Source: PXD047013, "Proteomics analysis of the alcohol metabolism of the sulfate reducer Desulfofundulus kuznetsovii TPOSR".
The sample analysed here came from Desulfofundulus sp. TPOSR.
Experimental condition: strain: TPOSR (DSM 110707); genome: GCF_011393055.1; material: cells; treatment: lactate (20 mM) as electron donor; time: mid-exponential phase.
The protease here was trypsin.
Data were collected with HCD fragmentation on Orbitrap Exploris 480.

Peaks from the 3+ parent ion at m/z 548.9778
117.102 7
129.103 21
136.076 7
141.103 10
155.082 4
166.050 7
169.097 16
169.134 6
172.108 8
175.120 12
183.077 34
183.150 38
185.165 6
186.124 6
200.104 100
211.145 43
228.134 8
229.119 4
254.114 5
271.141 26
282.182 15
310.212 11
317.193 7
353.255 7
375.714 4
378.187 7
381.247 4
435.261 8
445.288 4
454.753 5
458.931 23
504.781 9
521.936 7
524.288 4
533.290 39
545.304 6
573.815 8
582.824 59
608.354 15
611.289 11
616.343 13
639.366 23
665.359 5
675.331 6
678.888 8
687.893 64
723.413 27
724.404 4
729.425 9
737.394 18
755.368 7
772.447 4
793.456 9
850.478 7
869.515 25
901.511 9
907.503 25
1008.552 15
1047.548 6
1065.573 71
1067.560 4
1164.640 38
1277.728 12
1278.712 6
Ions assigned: 175.120 y1 +R, 317.193 y3 +AA, 445.288 y4 +K, 608.354 y5 +Y, 737.394 y6 +E, 850.478 y7 +I, 907.503 y8 +G, 1008.552 y9 +T, 504.781 y9++, 1065.573 y10 +G, 533.290 y10++, 1164.640 y11 +V, 582.824 y11++, 1277.728 y12 +L, 639.366 y12++, 687.893 y13++ +P, 458.931 y13+++, 723.413 y14++ +A, 200.104 b2 +AQ, 271.141 b3 +A, 524.288 y10-H2O++, 573.815 y11-H2O++, 678.888 y13-H2O++, 183.077 b2-NH3, 254.114 b3-NH3, 172.108 a2, 141.103 int. AP-CO, 169.097 int. AP, 183.150 int. PL-CO, 211.145 int. PL, 282.182 int. APL, 310.212 int. PLV, 136.076 immonium Y
Match: AQAPLVGTGIEYKAAR
Estimated probability: 50%
Other possibilities: AQAPLVGTGLEYKAAR, probability 50%
Mass alone cannot separate the I and L versions.
Measured neutral mass: 1643.912 Da